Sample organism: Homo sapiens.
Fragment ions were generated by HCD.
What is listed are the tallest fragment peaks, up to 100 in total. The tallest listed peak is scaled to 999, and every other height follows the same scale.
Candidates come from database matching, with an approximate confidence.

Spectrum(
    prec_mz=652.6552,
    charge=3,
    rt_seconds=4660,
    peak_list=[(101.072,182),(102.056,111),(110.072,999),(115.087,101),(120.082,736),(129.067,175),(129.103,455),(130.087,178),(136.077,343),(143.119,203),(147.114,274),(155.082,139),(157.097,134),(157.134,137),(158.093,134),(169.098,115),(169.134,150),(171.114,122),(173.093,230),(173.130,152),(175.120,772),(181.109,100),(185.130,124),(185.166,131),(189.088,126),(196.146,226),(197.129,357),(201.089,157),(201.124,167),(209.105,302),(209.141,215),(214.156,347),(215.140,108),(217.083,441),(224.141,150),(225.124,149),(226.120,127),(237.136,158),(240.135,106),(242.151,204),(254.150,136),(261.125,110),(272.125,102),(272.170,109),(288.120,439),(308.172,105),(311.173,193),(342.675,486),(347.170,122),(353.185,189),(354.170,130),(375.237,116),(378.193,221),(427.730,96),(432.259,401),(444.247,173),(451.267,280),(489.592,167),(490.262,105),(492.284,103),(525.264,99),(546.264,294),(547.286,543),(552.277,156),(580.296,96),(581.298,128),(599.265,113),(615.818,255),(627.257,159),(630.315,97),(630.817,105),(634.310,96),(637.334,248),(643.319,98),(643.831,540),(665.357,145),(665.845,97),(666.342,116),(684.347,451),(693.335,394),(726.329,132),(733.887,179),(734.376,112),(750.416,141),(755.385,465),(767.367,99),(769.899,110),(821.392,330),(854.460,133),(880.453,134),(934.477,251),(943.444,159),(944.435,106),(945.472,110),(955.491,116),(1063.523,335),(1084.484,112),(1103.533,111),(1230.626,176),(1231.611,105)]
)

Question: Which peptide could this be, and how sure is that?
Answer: TDAMAHVAGFTVAHDVSAR (99%)

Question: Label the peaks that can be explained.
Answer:
- 175.120: y1
- 432.259: y4
- 547.286: y5
- 684.347: y6
- 342.675: y6++
- 755.385: y7
- 378.193: y7++
- 854.460: y8
- 427.730: y8++
- 955.491: y9
- 580.296: y11++
- 1230.626: y12
- 615.818: y12++
- 665.357: y13++
- 733.887: y14++
- 217.083: b2
- 288.120: b3
- 627.257: b6
- 726.329: b7
- 158.093: y1-NH3
- 666.342: y6-H2O
- 1084.484: b11-H2O
- 189.088: a2
- 599.265: a6
- 308.172: internal-AHV
- 110.072: immonium H
- 120.082: immonium F

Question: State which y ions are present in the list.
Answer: y1, y4, y5, y6, y7, y8, y9, y11, y12, y13 and y14.